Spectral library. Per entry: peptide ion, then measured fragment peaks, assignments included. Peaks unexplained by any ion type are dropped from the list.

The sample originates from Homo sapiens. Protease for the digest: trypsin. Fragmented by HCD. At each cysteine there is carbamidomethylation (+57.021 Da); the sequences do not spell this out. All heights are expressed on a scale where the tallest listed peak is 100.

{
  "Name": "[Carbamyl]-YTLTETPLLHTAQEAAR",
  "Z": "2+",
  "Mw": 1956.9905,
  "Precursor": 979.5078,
  "data": [[136.076, 8, "imm(Y)"], [175.118, 7, "y_1+"], [187.144, 15, "internal-TL-CO"], [207.076, 23, "b_1+"], [215.139, 8, "internal-TL"], [290.113, 31, "b_2-H2O+"], [298.175, 8, "internal-TLT-H2O"], [308.124, 49, "b_2+"], [312.193, 7, "internal-TPL"], [316.188, 8, "internal-TLT"], [317.191, 10, "y_3+"], [332.145, 8, "internal-TET"], [403.198, 26, "b_3-H2O+"], [421.207, 15, "b_3+"], [442.227, 10, "y_8++"], [504.245, 17, "b_4-H2O+"], [522.255, 8, "b_4+"], [594.824, 8, "y_11-H2O++"], [603.834, 15, "y_11++"], [633.287, 16, "b_5-H2O+"], [746.378, 18, "y_7+"], [865.421, 9, "y_8-H2O+"], [883.439, 47, "y_8+"], [996.518, 21, "y_9+"], [1109.604, 8, "y_10+"], [1206.656, 100, "y_11+"], [1307.709, 27, "y_12+"], [1418.728, 8, "y_13-H2O+"], [1436.751, 16, "y_13+"]]
}
Estimated confidence: 0.99

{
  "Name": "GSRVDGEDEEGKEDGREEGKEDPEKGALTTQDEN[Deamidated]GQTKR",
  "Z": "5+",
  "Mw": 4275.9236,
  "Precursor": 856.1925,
  "data": [[175.119, 31, "y_1+"], [295.174, 30, "y_5++"], [417.211, 12, "y_7++"], [515.257, 38, "b_5+"], [589.342, 46, "y_5+"], [625.313, 52, "y_17+++"], [639.804, 17, "y_11++"], [701.321, 13, "b_7+"], [704.367, 48, "y_6+"], [720.653, 26, "b_20+++"], [752.316, 35, "b_14++"], [760.372, 26, "y_14++"], [763.667, 16, "b_21+++"], [802.007, 100, "b_22+++"], [816.346, 48, "b_8+"], [824.419, 34, "y_15++"], [833.405, 30, "y_7+"], [844.791, 27, "y_38^5"], [852.791, 86, "parent-NH3^5"], [852.989, 58, "parent-NH3^5 isotope"], [853.191, 62, "parent-NH3^5 2nd isotope"], [853.391, 26, "parent-NH3^5 3rd isotope"], [877.379, 20, "b_24+++"], [920.077, 36, "b_25+++"], [937.467, 41, "y_17++"], [945.396, 28, "b_9+"], [948.437, 90, "y_8+"], [1000.457, 26, "b_28+++"], [1068.498, 19, "y_29+++"], [1074.438, 21, "b_10+"], [1076.498, 24, "y_9+"], [1131.455, 19, "b_11+"], [1148.853, 22, "b_32+++"], [1177.555, 25, "y_10+"], [1202.516, 62, "b_22++"], [1278.600, 27, "y_11+"], [1519.750, 23, "y_14+"]]
}
Estimated confidence: 0.99

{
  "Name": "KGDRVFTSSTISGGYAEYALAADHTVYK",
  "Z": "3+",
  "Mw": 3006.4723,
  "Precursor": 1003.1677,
  "data": [[110.072, 10, "imm(H)"], [120.081, 13, "imm(F)"], [129.102, 35, "y_1-H2O+"], [130.086, 20, "y_1-NH3+"], [136.076, 61, "imm(Y)"], [147.113, 35, "y_1+"], [201.088, 11, "internal-AE"], [235.109, 9, "internal-YA"], [258.110, 9, "internal-AAD"], [278.115, 10, "internal-GGY"], [310.176, 63, "y_2+"], [364.149, 11, "internal-YAE"], [409.244, 17, "y_3+"], [510.294, 22, "y_4+"], [531.274, 31, "b_10-H2O++"], [540.279, 29, "b_10++"], [587.815, 15, "b_11-H2O++"], [596.818, 25, "b_11++"], [626.327, 11, "y_11++"], [626.825, 12, "y_11++ isotope"], [631.824, 9, "b_12-NH3++"], [640.338, 13, "b_12++"], [647.350, 49, "y_5+"], [668.849, 9, "b_13++"], [688.349, 11, "b_14-H2O++"], [690.848, 9, "y_12++"], [691.348, 11, "y_12++ isotope"], [697.360, 36, "b_14++"], [697.859, 38, "b_14++ isotope"], [703.390, 9, "b_6+"], [726.364, 11, "y_13++"], [762.379, 30, "y_6+"], [769.886, 14, "b_15-H2O++"], [770.377, 13, "b_15-NH3++"], [778.890, 33, "b_15++"], [779.393, 49, "b_15++ isotope"], [805.404, 16, "b_16-H2O++"], [814.409, 36, "b_16++"], [814.908, 44, "b_16++ isotope"], [833.415, 68, "y_7+"], [878.930, 55, "b_17++"], [886.443, 10, "y_8-H2O+"], [904.453, 100, "y_8+"], [960.463, 32, "b_18++"], [986.971, 14, "b_19-H2O++"], [995.981, 38, "b_19++"], [997.170, 11, "parent-H2O+++"], [999.523, 9, "y_9-H2O+"], [1017.536, 67, "y_9+"], [1052.523, 17, "b_20++"], [1053.026, 34, "b_20++ isotope"], [1061.538, 17, "b_10-H2O+"], [1070.559, 10, "y_10-H2O+"], [1079.548, 15, "b_10+"], [1088.567, 85, "y_10+"], [1192.632, 27, "b_11+"], [1251.642, 43, "y_11+"], [1341.155, 9, "b_26-NH3++"], [1349.665, 10, "b_26++"], [1350.164, 18, "b_26++ isotope"], [1380.680, 25, "y_12+"], [1381.677, 28, "y_12+ isotope"], [1431.691, 11, "y_27-NH3++"], [1451.717, 27, "y_13+"]]
}
Estimated confidence: 0.99

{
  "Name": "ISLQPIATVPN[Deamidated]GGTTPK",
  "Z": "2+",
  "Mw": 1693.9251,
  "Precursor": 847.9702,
  "data": [[129.103, 3, "y_1-H2O+"], [130.087, 2, "y_1-NH3+"], [147.113, 4, "y_1+"], [173.129, 18, "a_2+"], [183.114, 7, "b_2-H2O+"], [183.150, 10, "internal-PI-CO"], [201.123, 30, "b_2+"], [211.144, 9, "internal-PI"], [226.156, 1, "y_2-H2O+"], [242.150, 31, "internal-LQ"], [244.165, 10, "y_2+"], [282.182, 11, "internal-PIA"], [296.197, 39, "b_3-H2O+"], [311.171, 4, "internal-SLQ-H2O"], [314.206, 4, "b_3+"], [329.181, 17, "internal-SLQ"], [383.228, 8, "internal-PIAT"], [424.255, 2, "b_4-H2O+"], [442.266, 9, "b_4+"], [482.297, 4, "internal-PIATV"], [529.229, 4, "internal-PN[Deamidated]GGTT"], [560.306, 30, "y_6+"], [627.338, 9, "y_13++"], [675.329, 11, "y_7+"], [682.365, 10, "y_14-H2O++"], [754.375, 12, "y_8-H2O+"], [772.385, 100, "y_8+"], [871.455, 9, "y_9+"], [972.497, 19, "y_10+"], [1043.534, 24, "y_11+"], [1156.636, 7, "y_12+"], [1235.653, 3, "y_13-H2O+"], [1253.677, 67, "y_13+"]]
}
Estimated confidence: 0.99

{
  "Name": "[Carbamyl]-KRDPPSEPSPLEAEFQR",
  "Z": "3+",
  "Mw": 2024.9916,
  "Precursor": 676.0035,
  "data": [[102.055, 11, "imm(E)"], [120.081, 11, "imm(F)"], [157.097, 24, "internal-PS-CO"], [158.092, 3, "y_1-NH3+"], [167.082, 9, "internal-PS-H2O"], [175.119, 23, "y_1+"], [183.149, 30, "internal-PL-CO"], [185.092, 26, "internal-PS"], [211.144, 23, "internal-PL"], [215.140, 3, "internal-LE-CO"], [227.103, 3, "internal-EP"], [243.134, 4, "internal-LE"], [264.134, 5, "internal-PPS-H2O"], [282.146, 2, "internal-PPS"], [311.181, 3, "b_2-NH3+"], [340.187, 11, "internal-PLE"], [411.222, 3, "internal-PLEA"], [443.236, 24, "b_3+"], [450.247, 13, "y_3+"], [495.255, 6, "y_8++"], [540.290, 10, "b_4+"], [579.289, 16, "y_4+"], [650.326, 43, "y_5+"], [706.365, 12, "b_6-H2O+"], [724.374, 18, "b_6+"], [779.369, 78, "y_6+"], [825.423, 13, "a_7+"], [835.402, 4, "b_7-H2O+"], [836.390, 10, "b_7-NH3+"], [853.418, 100, "b_7+"], [875.422, 16, "y_7-NH3+"], [892.454, 29, "y_7+"], [989.506, 96, "y_8+"], [1009.503, 3, "a_9+"], [1019.492, 12, "b_9-H2O+"], [1037.502, 29, "b_9+"], [1076.540, 19, "y_9+"], [1173.591, 29, "y_10+"]]
}
Estimated confidence: 0.98

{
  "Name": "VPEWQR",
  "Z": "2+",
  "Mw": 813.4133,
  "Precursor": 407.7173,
  "data": [[169.136, 3, "a_2+"], [175.121, 13, "y_1+"], [197.132, 2, "b_2+"], [199.110, 18, "internal-PE-CO"], [227.105, 6, "internal-PE"], [303.180, 3, "y_2+"], [358.183, 100, "y_5++"], [489.259, 45, "y_3+"], [618.304, 44, "y_4+"], [698.338, 4, "y_5-NH3+"], [715.360, 45, "y_5+"]]
}
Estimated confidence: 0.98